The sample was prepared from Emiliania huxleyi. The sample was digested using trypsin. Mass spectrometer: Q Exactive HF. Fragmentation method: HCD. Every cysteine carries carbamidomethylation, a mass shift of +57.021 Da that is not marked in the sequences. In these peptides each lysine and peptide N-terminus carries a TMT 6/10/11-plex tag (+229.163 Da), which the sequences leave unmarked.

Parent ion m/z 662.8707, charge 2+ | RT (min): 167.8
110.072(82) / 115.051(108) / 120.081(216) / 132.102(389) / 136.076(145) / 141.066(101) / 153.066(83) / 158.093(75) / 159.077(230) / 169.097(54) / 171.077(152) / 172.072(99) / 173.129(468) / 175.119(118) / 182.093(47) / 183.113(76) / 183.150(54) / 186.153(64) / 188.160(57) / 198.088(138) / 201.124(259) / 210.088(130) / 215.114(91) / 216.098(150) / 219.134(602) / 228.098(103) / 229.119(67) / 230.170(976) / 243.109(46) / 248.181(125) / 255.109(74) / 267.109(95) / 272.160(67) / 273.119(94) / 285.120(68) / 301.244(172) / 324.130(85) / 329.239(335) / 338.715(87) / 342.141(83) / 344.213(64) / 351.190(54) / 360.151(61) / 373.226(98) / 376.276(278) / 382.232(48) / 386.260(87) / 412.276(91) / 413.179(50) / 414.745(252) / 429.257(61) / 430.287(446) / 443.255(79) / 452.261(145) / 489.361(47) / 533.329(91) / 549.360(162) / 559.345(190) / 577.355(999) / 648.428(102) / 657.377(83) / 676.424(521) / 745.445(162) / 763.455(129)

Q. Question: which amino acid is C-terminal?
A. L/I, leucine or isoleucine.

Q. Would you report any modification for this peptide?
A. No modification to report.

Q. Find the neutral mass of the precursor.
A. Mass (neutral) 1323.727 Da, computed as (m/z − 1.00728) × 2.

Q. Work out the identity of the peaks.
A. {"132.102": "y1", "219.134": "y2", "329.239": "b1", "430.287": "b2", "577.355": "b3", "676.424": "b4", "763.455": "b5", "201.124": "y2-H2O", "272.160": "y3-H2O", "412.276": "b2-H2O", "559.345": "b3-H2O", "745.445": "b5-H2O", "301.244": "a1", "549.360": "a3", "648.428": "a4", "115.051": "GG internal", "141.066": "TG-H2O internal", "159.077": "TG internal", "172.072": "GGG internal", "198.088": "TGG-H2O internal", "216.098": "TGG internal", "243.109": "GGGA internal", "273.119": "TGGG internal", "120.081": "imm. F", "230.170": "tag ion"}

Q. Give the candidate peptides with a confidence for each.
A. VTFVSTGGGASL (99%)

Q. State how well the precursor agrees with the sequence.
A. The error is +2.4 ppm, given a calculated m/z of 662.8691.